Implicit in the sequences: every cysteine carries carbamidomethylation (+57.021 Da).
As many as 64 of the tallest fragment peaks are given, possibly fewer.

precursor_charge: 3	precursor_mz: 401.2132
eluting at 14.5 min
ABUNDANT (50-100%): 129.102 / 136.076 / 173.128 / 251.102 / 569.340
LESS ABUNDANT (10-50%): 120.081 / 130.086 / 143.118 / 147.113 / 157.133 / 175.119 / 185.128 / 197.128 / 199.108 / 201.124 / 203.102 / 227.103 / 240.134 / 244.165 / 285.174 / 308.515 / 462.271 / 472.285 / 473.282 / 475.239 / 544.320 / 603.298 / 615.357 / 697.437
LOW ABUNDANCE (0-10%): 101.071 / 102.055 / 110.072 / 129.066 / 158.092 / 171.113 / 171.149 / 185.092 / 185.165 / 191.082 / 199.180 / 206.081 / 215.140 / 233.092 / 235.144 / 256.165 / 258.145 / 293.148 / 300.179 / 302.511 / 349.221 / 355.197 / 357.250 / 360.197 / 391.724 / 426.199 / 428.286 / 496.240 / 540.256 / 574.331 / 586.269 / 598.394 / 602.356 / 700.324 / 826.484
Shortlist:
* DYPEKPPTVR (near certain, 99%)
PTMs: none
Molecular formula: C54H84N14O17
Precursor error: +3.2 ppm
Bonds covered: 6 of 9
Order not fixed by the main ion series: D1-Y2, P7-V9
Peak annotations: imm(E) = 102.055, imm(Y) = 136.076, y(1)-17 = 158.092, y(1) = 175.119, a(2) = 251.102, y(5)^2 = 285.174, y(8)^3 = 308.515, y(6)^2 = 349.221, internal PEK = 355.197, y(8)^2 = 462.271, y(4) = 472.285, y(5) = 569.340, y(6) = 697.437, y(7) = 826.484

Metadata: Species: Arabidopsis thaliana. Sample details: material: anthers; time: flower stage 12-15; genotype: wild type; extract: anti-FLAG immunoprecipitation. Protease used: trypsin. Instrument: LTQ, HCD.